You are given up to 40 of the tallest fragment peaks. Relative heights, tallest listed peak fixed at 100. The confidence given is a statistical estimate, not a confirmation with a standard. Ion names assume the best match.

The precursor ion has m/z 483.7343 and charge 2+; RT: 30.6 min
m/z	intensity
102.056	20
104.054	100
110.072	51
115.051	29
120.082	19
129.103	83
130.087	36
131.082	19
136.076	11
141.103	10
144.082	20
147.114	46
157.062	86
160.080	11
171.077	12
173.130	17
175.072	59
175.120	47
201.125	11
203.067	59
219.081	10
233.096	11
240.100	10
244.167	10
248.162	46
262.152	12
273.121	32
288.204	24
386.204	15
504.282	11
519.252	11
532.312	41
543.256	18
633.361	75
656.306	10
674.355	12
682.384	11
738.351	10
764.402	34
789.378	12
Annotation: 147.11 [y1 +K] | 248.16 [y2 +T] | 532.31 [y5 +GNI] | 633.36 [y6 +T] | 764.40 [y7 +M] | 203.07 [b2 +SD] | 129.10 [y1-H2O] | 130.09 [y1-NH3] | 175.07 [a2] | 233.10 [int. MT] | 273.12 [int. TGN] | 386.20 [int. TGNI] | 104.05 [M immonium]
Candidates: {"SDMTGNITK": 0.99}
Molecular formula: C38H67N11O16S; Calculated mass: 965.4488 Da; Error: +5.4 ppm; Intensity explained: 55%; Bonds covered: 5 of 8; Source protein: Het1p (HET1, A0A1D8PPA5); Location: 51-59; Taxon: Candida albicans; Measured neutral mass: 965.454 Da

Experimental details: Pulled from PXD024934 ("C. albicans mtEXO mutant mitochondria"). This sample is of Candida albicans origin. Sample details: material: isolated mitochondria; extract: FASP trypsin digest. Digest: trypsin. Mass spectrometer LTQ Orbitrap Elite, fragmentation HCD.